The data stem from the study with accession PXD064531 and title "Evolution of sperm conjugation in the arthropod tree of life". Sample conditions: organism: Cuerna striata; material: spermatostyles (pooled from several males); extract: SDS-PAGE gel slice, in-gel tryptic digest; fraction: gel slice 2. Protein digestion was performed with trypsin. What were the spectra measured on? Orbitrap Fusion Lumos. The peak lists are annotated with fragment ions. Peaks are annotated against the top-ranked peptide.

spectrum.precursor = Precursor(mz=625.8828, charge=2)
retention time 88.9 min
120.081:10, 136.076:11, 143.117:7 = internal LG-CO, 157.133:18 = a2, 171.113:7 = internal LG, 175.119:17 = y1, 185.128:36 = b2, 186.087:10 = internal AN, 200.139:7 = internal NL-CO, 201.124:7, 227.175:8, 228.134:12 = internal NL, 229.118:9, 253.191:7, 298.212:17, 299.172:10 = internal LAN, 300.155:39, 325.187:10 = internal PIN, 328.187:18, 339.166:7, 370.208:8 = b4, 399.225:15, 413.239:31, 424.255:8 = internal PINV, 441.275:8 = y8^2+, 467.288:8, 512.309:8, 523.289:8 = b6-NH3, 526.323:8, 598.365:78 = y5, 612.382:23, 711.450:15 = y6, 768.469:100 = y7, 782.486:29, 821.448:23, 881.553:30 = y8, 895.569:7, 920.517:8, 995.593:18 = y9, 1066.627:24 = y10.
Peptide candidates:
* ALANLGLPINVR (confidence 0.99)
Mods: none; Formula: C56H99N17O15; Monoisotopic mass: 1249.7507 Da; Precursor error: +0.3 ppm; Explained intensity: 60%; Bonds covered: 7 of 11; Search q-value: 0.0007; Observed mass: 1249.751 Da; Stretches of unproven order: A1-L2, P8-V11